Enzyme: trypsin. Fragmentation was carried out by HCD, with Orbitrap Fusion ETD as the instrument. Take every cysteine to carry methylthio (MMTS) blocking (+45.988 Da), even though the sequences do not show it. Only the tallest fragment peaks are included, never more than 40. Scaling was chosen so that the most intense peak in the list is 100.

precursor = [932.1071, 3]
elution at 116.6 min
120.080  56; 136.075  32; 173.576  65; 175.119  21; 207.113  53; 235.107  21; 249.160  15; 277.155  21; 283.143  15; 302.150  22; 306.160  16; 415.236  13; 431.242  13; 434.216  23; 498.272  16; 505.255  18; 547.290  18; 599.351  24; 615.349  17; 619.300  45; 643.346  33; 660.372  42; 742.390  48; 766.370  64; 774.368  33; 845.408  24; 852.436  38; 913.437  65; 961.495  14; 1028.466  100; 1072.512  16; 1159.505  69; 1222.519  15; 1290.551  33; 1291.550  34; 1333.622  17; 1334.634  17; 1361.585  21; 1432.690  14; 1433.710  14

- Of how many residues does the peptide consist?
  Peptide length = 24 residues.

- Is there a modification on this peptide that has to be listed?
  No reportable modification.

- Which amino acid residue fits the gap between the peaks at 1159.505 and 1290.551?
  Delta = 131.046; match: methionine (M) (residue mass 131.040).

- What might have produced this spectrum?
  1. LYVGNIPFGITEEAMMDFFNAQMR, probability 99%

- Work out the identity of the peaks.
  y8	1028.47
y9	1159.51
y7	913.44
y6	766.37
immonium F	120.08
y5	619.30
b6	660.37
y10 M+1	1291.55
y10	1290.55
b6-NH3	643.35
immonium Y	136.08
y3	434.22
internal PFG	302.15
y1	175.12
b2	277.16
y11	1361.59
y4	505.26
b5	547.29
y2	306.16
a2	249.16
b4-H2O	415.24
Probable second peptide in the scan: SFEGLFYFLGSIVNFSQDPDVHFK (3+), giving b2 235.11, y3 431.24, y6 742.39, y9 1072.51, y11 1333.62, y12 1432.69